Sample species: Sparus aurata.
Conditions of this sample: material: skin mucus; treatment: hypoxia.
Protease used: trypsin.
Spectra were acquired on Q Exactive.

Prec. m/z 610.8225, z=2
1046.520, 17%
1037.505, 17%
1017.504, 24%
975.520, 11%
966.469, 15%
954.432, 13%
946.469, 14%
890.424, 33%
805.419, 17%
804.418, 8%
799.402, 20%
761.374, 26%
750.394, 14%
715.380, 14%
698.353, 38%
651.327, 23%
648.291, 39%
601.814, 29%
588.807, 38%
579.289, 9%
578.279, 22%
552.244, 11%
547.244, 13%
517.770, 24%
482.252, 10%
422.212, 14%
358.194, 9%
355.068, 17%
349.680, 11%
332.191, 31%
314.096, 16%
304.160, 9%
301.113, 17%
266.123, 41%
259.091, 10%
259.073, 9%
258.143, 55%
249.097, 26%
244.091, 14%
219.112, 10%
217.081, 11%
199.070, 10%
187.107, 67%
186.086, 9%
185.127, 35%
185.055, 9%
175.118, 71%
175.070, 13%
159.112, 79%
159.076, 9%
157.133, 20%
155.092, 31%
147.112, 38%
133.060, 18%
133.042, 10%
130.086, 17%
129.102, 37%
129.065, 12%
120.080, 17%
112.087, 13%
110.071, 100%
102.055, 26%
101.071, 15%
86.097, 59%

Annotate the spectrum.
  175.118 y1
  304.160 y2
  715.380 y6
  358.194 y6²⁺
  482.252 y8²⁺
  517.770 y9²⁺
  187.107 b2
  258.143 b3
  1046.520 b10
  698.353 y6-NH3
  349.680 y6-NH3²⁺
  799.402 y7-NH3
  946.469 y8-NH3
  1017.504 y9-NH3
  159.112 a2
  601.814 prec-H2O²⁺
  102.055 E immonium
  112.087 R-NH3 immonium
  120.080 F immonium

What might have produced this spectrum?
1) SVAFTPTRGER - 0.99
Probably co-isolated: LAASEVSAASSTK, charge 2, m/z 611.32; its peaks: y1 147.112, b2 185.127, y7 651.327, y8 750.394, y10 966.469, y11 1037.505